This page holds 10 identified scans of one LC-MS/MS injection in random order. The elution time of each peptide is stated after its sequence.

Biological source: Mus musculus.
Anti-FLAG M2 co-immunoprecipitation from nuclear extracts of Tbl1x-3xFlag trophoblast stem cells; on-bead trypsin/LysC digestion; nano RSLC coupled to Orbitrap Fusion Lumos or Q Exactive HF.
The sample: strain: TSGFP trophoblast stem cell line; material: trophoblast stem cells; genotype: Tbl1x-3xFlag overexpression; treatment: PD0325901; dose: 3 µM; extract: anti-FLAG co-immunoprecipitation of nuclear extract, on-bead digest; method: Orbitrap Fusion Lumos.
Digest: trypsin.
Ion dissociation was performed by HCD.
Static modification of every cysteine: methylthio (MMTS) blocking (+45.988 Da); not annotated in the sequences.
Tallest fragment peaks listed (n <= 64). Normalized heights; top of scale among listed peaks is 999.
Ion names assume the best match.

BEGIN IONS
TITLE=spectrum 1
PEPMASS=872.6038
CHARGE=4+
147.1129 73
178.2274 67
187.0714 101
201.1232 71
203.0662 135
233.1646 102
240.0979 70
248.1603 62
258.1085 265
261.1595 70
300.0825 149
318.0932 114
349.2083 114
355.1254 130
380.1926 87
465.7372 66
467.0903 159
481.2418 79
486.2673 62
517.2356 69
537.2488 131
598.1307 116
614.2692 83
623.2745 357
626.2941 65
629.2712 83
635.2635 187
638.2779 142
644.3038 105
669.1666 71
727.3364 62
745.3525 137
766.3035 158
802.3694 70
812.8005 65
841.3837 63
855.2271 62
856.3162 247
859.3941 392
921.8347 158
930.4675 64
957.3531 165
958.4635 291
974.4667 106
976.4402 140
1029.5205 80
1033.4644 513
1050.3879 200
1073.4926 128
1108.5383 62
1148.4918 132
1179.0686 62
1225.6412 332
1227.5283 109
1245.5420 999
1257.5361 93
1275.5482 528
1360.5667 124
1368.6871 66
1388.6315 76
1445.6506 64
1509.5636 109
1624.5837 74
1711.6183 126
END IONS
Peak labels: 147.1129 (y1); 248.1603 (y2); 349.2083 (y3); 486.2673 (y4); 635.2635 (y5); 766.3035 (y6); 976.4402 (y8); 1033.4644 (y9); 517.2356 (y9(2+)); 1148.4918 (y10); 1245.5420 (y11); 623.2745 (y11(2+)); 1360.5667 (y12); 1509.5636 (y13); 1624.5837 (y14); 812.8005 (y14(2+)); 1711.6183 (y15); 856.3162 (y15(2+)); 921.8347 (y16(2+)); 957.3531 (y17(2+)); 1050.3879 (y19(2+)); 380.1926 (b3); 481.2418 (b4); 644.3038 (b5); 745.3525 (b6); 802.3694 (b7); 859.3941 (b8); 958.4635 (b9); 1073.4926 (b10); 537.2488 (b10(2+)); 1275.5482 (b12); 638.2779 (b12(2+)); 1388.6315 (b13); 1445.6506 (b14); 1227.5283 (y11-18); 614.2692 (y11-18(2+)); 626.2941 (b5-18); 727.3364 (b6-18); 841.3837 (b8-18); 1257.5361 (b12-18); 629.2712 (b12-18(2+)); 930.4675 (a9); 187.0714 (internal GE); 203.0662 (internal DS); 240.0979 (internal GEA-18); 258.1085 (internal GEA); 300.0825 (internal DSD-18); 318.0932 (internal DSD); 467.0903 (internal SDCD)
ID: IEHTYTGGVDSDLGEAMSDCDPDGPLMCHTTK (prob. 99%)
Eluted at 149.9 min

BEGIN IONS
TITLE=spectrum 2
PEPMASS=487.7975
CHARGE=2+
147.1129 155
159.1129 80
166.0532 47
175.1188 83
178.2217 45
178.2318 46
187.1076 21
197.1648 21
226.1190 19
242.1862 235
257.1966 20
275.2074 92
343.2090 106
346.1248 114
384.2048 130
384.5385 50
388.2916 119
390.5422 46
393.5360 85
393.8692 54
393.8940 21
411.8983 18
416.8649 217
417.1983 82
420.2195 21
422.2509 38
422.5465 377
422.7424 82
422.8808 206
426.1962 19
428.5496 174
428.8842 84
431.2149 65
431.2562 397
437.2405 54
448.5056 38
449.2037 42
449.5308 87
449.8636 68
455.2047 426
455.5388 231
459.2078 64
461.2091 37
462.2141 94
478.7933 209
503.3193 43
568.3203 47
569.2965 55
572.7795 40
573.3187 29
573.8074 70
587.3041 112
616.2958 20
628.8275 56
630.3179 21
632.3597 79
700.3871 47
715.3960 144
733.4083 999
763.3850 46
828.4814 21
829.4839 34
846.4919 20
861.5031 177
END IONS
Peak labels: 147.1129 (y1); 275.2074 (y2); 388.2916 (y3); 503.3193 (y4); 632.3597 (y5); 733.4083 (y6); 861.5031 (y7); 431.2562 (y7(2+)); 242.1862 (b2); 587.3041 (b5); 700.3871 (b6); 828.4814 (b7); 257.1966 (y2-18); 715.3960 (y6-18); 422.2509 (y7-18(2+)); 422.7424 (y7-17(2+)); 569.2965 (b5-18); 478.7933 (p-18(2+)); 346.1248 (internal TED); 459.2078 (internal TEDI)
ID: IKTEDIKK (prob. 99%)
Eluted at 14.7 min

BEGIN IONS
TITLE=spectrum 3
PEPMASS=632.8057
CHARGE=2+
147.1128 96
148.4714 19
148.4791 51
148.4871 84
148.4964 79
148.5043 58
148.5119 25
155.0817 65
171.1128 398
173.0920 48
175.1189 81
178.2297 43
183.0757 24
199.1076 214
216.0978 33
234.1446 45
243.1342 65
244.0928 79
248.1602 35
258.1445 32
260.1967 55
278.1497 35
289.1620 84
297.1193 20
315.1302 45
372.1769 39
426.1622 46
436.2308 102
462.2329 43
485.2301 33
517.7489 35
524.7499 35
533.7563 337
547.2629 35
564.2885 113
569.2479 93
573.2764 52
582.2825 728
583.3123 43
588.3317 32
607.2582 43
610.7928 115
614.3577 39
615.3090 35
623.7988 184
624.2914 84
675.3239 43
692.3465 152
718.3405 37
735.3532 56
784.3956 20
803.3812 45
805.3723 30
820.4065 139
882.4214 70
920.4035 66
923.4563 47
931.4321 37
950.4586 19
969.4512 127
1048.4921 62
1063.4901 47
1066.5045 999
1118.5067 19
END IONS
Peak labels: 147.1128 (y1); 607.2582 (y5); 735.3532 (y6); 882.4214 (y7); 969.4512 (y8); 485.2301 (y8(2+)); 1066.5045 (y9); 533.7563 (y9(2+)); 582.2825 (y10(2+)); 199.1076 (b2); 1118.5067 (b10); 1048.4921 (y9-18); 524.7499 (y9-18(2+)); 573.2764 (y10-18(2+)); 278.1497 (b3-18); 171.1128 (a2); 623.7988 (p-18(2+)); 624.2914 (p-17(2+)); 258.1445 (internal KE); 718.3405 (internal PSFKEE)
ID: TPPSFKEESDK (prob. 99%)
Eluted at 33.1 min

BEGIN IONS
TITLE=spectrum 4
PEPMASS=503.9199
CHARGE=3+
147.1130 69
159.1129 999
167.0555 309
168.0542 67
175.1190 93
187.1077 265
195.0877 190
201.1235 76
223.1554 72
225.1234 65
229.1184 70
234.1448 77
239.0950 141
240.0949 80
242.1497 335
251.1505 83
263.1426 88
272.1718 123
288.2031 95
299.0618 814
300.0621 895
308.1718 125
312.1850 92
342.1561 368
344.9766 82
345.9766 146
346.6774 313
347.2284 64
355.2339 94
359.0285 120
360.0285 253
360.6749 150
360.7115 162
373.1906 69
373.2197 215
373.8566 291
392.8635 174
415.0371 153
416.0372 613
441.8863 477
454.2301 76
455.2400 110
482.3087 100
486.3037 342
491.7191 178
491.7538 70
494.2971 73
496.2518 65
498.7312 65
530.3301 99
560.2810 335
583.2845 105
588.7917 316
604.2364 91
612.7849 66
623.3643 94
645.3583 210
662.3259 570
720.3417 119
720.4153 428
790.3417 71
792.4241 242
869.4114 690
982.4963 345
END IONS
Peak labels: 175.1190 (y1); 272.1718 (y2); 373.2197 (y3); 486.3037 (y4); 623.3643 (y5); 312.1850 (y5(2+)); 720.4153 (y6); 360.7115 (y6(2+)); 869.4114 (y7); 982.4963 (y8); 491.7538 (y8(2+)); 560.2810 (y9(2+)); 588.7917 (y10(2+)); 392.8635 (y10(3+)); 662.3259 (y11(2+)); 441.8863 (y11(3+)); 187.1077 (b2); 790.3417 (b7); 373.1906 (b4-18); 159.1129 (a2); 308.1718 (internal GHI); 342.1561 (internal FGH); 455.2400 (internal FGHI)
ID: SVFGHICPHLTPR (prob. 99%)
Eluted at 102.2 min

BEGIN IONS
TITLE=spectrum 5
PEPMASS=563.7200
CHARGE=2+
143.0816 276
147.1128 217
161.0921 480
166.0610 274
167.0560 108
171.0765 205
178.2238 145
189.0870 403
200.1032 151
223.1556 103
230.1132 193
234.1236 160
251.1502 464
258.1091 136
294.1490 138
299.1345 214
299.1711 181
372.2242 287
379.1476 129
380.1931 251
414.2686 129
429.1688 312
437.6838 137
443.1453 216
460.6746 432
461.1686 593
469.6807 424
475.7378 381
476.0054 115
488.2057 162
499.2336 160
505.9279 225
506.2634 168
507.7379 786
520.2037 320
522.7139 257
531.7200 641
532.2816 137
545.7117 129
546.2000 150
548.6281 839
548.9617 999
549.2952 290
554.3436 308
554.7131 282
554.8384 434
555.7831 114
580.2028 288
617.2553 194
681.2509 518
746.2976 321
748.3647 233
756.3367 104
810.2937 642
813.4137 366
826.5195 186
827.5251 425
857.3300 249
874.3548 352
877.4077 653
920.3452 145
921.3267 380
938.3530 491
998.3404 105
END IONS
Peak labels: 147.1128 (y1); 294.1490 (y2); 443.1453 (y3); 580.2028 (y4); 681.2509 (y5); 810.2937 (y6); 938.3530 (y7); 469.6807 (y7(2+)); 520.2037 (y8(2+)); 189.0870 (b2); 379.1476 (y3-64); 617.2553 (y5-64); 746.2976 (y6-64); 874.3548 (y7-64); 920.3452 (y7-18); 921.3267 (y7-17); 437.6838 (y7-64(2+)); 460.6746 (y7-18(2+)); 461.1686 (y7-17(2+)); 488.2057 (y8-64(2+)); 171.0765 (b2-18); 299.1345 (b3-18); 161.0921 (a2); 531.7200 (p-64(2+)); 554.7131 (p-18(2+))
ID: STQETHCM[+15.9949]K (prob. 99%)
Probably co-isolated: IHEATGM[+15.9949]PAGK/2 at m/z 564.28, with 251.1502 (b2); 372.2242 (y4); 380.1931 (b3); 748.3647 (y8); 756.3367 (b7); 877.4077 (y9)
Eluted at 13.9 min

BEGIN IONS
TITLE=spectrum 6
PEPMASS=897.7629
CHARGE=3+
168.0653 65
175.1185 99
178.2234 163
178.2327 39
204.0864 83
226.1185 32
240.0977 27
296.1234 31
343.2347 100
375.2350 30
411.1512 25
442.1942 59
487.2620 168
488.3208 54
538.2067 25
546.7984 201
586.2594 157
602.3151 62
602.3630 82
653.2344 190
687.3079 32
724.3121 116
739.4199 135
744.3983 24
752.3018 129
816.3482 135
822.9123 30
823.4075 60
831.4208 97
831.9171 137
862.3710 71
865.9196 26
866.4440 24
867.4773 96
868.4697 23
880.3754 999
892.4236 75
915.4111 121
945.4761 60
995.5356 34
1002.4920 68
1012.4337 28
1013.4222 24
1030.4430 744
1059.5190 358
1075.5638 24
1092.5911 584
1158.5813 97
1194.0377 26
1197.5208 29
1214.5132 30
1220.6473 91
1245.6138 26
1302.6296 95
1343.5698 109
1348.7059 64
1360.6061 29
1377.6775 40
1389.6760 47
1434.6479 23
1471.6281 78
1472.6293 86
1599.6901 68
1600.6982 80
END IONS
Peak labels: 175.1185 (y1); 375.2350 (y3); 488.3208 (y4); 602.3630 (y5); 739.4199 (y6); 867.4773 (y7); 995.5356 (y8); 1092.5911 (y9); 546.7984 (y9(2+)); 1220.6473 (y10); 1348.7059 (y11); 831.4208 (y14(2+)); 586.2594 (b6); 687.3079 (b7); 816.3482 (b8); 915.4111 (b9); 1030.4430 (b10); 1343.5698 (b13); 1471.6281 (b14); 1599.6901 (b15); 1075.5638 (y9-17); 602.3151 (y10-17(2+)); 822.9123 (y14-17(2+)); 1012.4337 (b10-18); 1013.4222 (b10-17); 1194.0377 (b22-17(2+)); 226.1185 (internal QP); 442.1942 (internal PSEQ); 831.9171 (y14(2+) iso1); 1472.6293 (b14 iso1); 1600.6982 (b15 iso1)
ID: REGAGDTEVDPSEQQPQQHNLSLR (prob. 99%)
Eluted at 65.3 min

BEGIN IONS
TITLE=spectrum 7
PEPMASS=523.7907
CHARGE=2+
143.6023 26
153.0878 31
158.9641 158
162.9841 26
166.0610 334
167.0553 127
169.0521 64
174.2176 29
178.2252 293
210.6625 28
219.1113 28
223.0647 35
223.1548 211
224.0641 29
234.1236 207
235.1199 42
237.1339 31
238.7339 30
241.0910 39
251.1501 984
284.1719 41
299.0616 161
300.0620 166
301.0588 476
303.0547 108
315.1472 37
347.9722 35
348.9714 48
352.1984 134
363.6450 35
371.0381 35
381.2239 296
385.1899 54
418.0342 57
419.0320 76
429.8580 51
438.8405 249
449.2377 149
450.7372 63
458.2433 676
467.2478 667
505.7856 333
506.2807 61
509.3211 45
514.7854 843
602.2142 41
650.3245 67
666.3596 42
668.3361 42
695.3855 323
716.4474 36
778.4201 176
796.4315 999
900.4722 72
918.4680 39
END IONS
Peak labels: 284.1719 (y2); 381.2239 (y3); 509.3211 (y4); 695.3855 (y6); 796.4315 (y7); 467.2478 (y8(2+)); 251.1501 (b2); 352.1984 (b3); 666.3596 (b6); 900.4722 (b8); 450.7372 (b8(2+)); 778.4201 (y7-18); 458.2433 (y8-18(2+)); 223.1548 (a2); 514.7854 (p-18(2+)); 235.1199 (internal PH)
ID: IHTGEKPHK (prob. 98%)
Eluted at 6.1 min

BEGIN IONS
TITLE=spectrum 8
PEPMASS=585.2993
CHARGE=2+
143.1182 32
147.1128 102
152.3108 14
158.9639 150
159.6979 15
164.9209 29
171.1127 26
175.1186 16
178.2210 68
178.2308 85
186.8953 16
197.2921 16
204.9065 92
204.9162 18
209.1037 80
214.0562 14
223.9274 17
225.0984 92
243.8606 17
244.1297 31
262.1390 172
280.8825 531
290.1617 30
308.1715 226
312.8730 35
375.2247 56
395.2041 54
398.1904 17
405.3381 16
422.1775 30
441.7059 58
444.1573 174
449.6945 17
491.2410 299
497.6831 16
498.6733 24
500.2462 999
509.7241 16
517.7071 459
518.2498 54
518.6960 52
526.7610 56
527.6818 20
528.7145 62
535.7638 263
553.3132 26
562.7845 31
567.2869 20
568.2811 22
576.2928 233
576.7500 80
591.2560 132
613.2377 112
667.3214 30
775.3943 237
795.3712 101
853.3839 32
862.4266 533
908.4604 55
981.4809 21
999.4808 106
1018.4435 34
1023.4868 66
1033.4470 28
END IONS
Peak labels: 147.1128 (y1); 262.1390 (y2); 375.2247 (y3); 775.3943 (y7); 862.4266 (y8); 999.4808 (y9); 500.2462 (y9(2+)); 535.7638 (y10(2+)); 171.1127 (b2); 308.1715 (b3); 395.2041 (b4); 667.3214 (b7); 795.3712 (b8); 398.1904 (b8(2+)); 908.4604 (b9); 1023.4868 (b10); 244.1297 (y2-18); 981.4809 (y9-18); 491.2410 (y9-18(2+)); 526.7610 (y10-18(2+)); 290.1617 (b3-18); 143.1182 (a2); 576.2928 (p-18(2+)); 209.1037 (internal AH); 225.0984 (internal HS)
ID: VAHSGSQQIDK (prob. 99%)
Eluted at 12.4 min

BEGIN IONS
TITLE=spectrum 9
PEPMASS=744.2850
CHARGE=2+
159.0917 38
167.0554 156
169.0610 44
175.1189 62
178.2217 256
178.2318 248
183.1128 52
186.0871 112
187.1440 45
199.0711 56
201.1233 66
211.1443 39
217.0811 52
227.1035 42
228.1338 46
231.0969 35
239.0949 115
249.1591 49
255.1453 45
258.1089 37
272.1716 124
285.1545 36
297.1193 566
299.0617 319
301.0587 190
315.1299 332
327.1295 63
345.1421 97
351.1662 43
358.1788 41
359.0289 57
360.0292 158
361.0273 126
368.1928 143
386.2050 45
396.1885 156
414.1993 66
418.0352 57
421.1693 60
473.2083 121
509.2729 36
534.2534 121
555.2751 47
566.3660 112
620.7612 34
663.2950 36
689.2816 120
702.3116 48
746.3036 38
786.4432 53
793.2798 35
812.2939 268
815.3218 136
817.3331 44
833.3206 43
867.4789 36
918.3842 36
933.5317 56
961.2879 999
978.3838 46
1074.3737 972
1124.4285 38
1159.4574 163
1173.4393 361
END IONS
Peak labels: 175.1189 (y1); 272.1716 (y2); 421.1693 (y3); 534.2534 (y4); 663.2950 (y5); 812.2939 (y6); 961.2879 (y7); 1074.3737 (y8); 1173.4393 (y9); 315.1299 (b3); 414.1993 (b4); 255.1453 (y2-17); 169.0610 (b2-18); 297.1193 (b3-18); 396.1885 (b4-18); 509.2729 (b5-18); 386.2050 (a4); 186.0871 (internal GQ); 228.1338 (internal QV); 285.1545 (internal GQV)
ID: EGQVLCCELCPR (prob. 99%)
Eluted at 174.4 min

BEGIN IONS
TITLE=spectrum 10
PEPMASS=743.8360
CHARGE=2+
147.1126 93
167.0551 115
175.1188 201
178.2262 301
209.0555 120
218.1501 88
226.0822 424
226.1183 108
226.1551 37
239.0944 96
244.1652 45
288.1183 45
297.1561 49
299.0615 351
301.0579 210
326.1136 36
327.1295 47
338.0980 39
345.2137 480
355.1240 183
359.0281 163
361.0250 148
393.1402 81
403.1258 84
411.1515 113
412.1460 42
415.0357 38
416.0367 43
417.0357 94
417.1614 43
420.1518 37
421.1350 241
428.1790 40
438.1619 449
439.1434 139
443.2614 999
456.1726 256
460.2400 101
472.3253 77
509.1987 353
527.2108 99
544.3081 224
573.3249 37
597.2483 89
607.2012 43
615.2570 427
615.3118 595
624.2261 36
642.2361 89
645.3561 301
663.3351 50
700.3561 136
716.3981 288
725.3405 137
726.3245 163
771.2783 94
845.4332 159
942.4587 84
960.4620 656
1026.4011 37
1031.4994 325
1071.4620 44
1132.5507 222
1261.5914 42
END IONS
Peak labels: 147.1126 (y1); 218.1501 (y2); 443.2614 (y4); 544.3081 (y5); 645.3561 (y6); 716.3981 (y7); 845.4332 (y8); 960.4620 (y9); 1031.4994 (y10); 1132.5507 (y11); 1261.5914 (y12); 226.0822 (b2); 355.1240 (b3); 456.1726 (b4); 527.2108 (b5); 642.2361 (b6); 771.2783 (b7); 942.4587 (y9-18); 209.0555 (b2-17); 338.0980 (b3-17); 438.1619 (b4-18); 439.1434 (b4-17); 509.1987 (b5-18); 624.2261 (b6-18); 1026.4011 (b10-18); 327.1295 (a3); 428.1790 (a4); 226.1183 (internal PQ); 288.1183 (internal TAD); 297.1561 (internal PQA); 417.1614 (internal ETAD)
ID: [-17.0265]-QNETADEATTPQAK (prob. 99%)
Eluted at 51.9 min